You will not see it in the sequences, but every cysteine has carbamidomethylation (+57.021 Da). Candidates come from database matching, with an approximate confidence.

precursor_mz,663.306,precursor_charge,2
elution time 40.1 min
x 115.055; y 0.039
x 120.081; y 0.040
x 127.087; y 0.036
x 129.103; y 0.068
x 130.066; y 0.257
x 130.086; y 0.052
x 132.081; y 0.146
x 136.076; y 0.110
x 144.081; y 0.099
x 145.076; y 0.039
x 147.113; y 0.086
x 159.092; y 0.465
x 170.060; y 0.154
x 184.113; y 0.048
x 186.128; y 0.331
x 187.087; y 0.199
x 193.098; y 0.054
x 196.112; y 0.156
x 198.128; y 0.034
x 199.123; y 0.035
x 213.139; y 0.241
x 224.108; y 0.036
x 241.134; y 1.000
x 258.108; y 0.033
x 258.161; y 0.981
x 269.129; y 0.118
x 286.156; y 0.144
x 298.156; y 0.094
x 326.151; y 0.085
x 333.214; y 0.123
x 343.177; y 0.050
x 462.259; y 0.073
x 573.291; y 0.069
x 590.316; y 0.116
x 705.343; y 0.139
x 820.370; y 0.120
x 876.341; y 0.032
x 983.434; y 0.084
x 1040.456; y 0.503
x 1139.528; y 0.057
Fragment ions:
129.103 y1-H2O
130.086 y1-NH3
136.076 Y immonium
147.113 y1
159.092 W immonium
258.108 internal QE
258.161 a2
286.156 b2
333.214 y3
343.177 b3
462.259 y4
573.291 y5-NH3
590.316 y5
705.343 y6
820.370 y7
983.434 y8
1040.456 y9
1139.528 y10
Assignment: WVGYDDQESVK, 99%
Modified residues: none; Elemental formula: C59H84N14O21; Matched intensity: 50%; Protein match: Chitinase-3-like protein 1 (CHI3L1, P36222)

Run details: Organism(s): Homo sapiens. Spectra were acquired by HCD fragmentation.